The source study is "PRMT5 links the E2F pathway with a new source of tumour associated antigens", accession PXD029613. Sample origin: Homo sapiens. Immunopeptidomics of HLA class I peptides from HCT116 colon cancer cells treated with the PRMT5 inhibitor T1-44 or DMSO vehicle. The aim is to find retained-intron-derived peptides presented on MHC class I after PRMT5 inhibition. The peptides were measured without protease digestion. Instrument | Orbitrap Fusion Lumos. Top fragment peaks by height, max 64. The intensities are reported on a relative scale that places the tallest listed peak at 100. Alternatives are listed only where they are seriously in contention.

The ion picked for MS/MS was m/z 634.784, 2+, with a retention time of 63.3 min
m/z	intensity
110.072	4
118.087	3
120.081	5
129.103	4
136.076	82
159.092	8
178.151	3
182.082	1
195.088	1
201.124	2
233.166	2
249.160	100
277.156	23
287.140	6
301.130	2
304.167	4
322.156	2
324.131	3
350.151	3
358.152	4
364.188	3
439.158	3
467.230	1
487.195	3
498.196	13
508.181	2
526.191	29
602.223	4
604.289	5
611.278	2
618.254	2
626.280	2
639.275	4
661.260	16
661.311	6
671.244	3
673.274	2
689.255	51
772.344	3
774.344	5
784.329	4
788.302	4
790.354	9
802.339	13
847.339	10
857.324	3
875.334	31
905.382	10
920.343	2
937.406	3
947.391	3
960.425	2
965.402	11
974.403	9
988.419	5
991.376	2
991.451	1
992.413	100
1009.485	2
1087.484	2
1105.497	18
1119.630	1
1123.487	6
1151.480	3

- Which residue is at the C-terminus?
  V, that is, valine.

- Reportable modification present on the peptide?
  None.

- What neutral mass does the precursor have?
  It is 1267.553 Da, since (m/z − 1.00728) × 2 gives that value.

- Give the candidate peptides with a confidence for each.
  YLSDEGHYWV
P(correct): 0.99
Runners-up: -

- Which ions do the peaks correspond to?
  249.160 [a(2)], 992.413 [y(8)], 136.076 [imm Y], 277.156 [b(2)], 1105.497 [y(9)], 802.339 [b(7)], 965.402 [b(8)], 905.382 [y(7)], 974.403 [y(8)-H2O], 790.354 [y(6)], 159.092 [imm W], 1123.487 [a(9)], 661.311 [y(5)], 774.344 [a(7)], 604.289 [y(4)], 110.072 [imm H], 784.329 [b(7)-H2O], 358.152 [internal-GHY], 304.167 [y(2)], 350.151 [internal-YW], 937.406 [a(8)], 487.195 [internal-EGHY], 772.344 [y(6)-H2O], 118.087 [y(1)], 1151.480 [b(9)], 324.131 [internal-EGH], 364.188 [b(3)], 439.158 [internal-DEGH], 947.391 [b(8)-H2O], 1087.484 [y(9)-H2O], 301.130 [internal-HY], 322.156 [internal-YW-CO], 201.124 [internal-LS], 467.230 [y(3)], 195.088 [internal-GH]